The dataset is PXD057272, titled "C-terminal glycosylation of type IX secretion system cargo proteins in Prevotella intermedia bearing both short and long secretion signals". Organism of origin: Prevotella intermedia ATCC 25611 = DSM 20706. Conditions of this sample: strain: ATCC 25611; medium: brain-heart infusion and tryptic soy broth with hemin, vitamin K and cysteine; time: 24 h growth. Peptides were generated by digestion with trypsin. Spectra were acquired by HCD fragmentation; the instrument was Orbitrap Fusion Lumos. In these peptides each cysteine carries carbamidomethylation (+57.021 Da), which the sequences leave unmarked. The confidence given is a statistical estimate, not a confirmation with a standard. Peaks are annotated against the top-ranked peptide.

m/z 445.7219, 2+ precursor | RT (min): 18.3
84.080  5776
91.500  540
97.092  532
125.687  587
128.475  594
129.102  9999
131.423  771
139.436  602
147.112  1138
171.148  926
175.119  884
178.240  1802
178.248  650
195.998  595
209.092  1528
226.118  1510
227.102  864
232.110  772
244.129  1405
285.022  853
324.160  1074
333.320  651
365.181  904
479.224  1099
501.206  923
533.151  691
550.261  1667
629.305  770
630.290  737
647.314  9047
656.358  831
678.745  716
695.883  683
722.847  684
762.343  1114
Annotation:
y1 +K	147.112
y2 +W(diox)	365.181
y3 +N	479.224
y4 +A	550.261
y5 +P	647.314
y5^2+	324.160
y6 +D	762.343
b2 +KD	244.129
y1-18	129.102
y5-17	630.290
b2-18	226.118
b2-17	227.102
PANW(diox) internal	501.206
imm. K-17	84.080
Rank 1: KDPANW(diox)K
Confidence: 0.90
Other possibilities: none
Modifications: dioxidation on W6
Chemical formula: C39H59N11O13
Calculated mass: 889.4294 Da
Matched intensity: 69%
Bond coverage: 6 of 6
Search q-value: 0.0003
Source protein: Orotate phosphoribosyltransferase (pyrE, A0A2G9IHA2)
Residues: 203-209
Measured neutral mass: 889.429 Da
Order taken from the database: none